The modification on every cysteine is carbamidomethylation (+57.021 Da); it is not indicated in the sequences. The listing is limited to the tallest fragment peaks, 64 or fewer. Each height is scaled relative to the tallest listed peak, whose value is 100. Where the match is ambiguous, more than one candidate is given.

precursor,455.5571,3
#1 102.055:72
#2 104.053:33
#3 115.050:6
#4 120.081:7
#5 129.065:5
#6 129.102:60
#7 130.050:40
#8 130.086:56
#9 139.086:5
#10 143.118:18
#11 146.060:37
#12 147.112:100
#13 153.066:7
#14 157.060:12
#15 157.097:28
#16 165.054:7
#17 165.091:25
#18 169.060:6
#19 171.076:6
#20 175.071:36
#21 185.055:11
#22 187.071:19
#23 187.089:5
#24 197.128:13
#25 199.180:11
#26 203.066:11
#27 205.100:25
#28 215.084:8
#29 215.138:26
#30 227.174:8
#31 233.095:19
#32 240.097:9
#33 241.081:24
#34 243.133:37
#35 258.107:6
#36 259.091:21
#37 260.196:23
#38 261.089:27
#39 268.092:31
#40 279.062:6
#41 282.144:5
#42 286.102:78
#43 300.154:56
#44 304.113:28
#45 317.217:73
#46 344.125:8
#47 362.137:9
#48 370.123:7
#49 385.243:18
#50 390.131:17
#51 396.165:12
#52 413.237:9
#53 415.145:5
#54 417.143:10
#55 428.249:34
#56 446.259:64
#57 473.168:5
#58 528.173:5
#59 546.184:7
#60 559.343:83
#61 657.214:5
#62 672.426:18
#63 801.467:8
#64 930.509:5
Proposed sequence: DSTMEEILEGLK (confidence 0.99)
Mods: none
Chemical formula: C57H97N13O23S
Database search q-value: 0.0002
Order not shown by the fragments: D1-S2
Peak assignments: 102.055 E immonium | 104.053 M immonium | 129.102 y1-18 | 130.086 y1-17 | 147.112 y1 | 169.060 internal EG-18 | 175.071 a2 | 185.055 b2-18 | 187.071 internal EG | 199.180 internal IL-28 | 203.066 b2 | 205.100 internal TM-28 | 215.084 internal TM-18 | 215.138 internal EI-28 | 227.174 internal IL | 233.095 internal TM | 241.081 internal EE-18 | 243.133 internal EI | 259.091 internal EE | 260.196 y2 | 261.089 internal ME | 282.144 internal LEG-18 | 286.102 b3-18 | 300.154 internal LEG | 304.113 b3 | 317.217 y3 | 344.125 internal TME-18 | 362.137 internal TME | 390.131 internal MEE | 413.237 internal ILEG | 417.143 b4-18 | 428.249 y4-18 | 446.259 y4 | 546.184 b5-18 | 559.343 y5 | 672.426 y6 | 801.467 y7 | 930.509 y8

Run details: The sample was obtained from Rattus norvegicus. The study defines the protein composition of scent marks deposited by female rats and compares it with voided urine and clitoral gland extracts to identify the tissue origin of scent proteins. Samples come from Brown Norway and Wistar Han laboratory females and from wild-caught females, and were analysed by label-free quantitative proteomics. Sample conditions: method: nanoLC-MS/MS, data-dependent acquisition, label-free. Digestion protease: trypsin.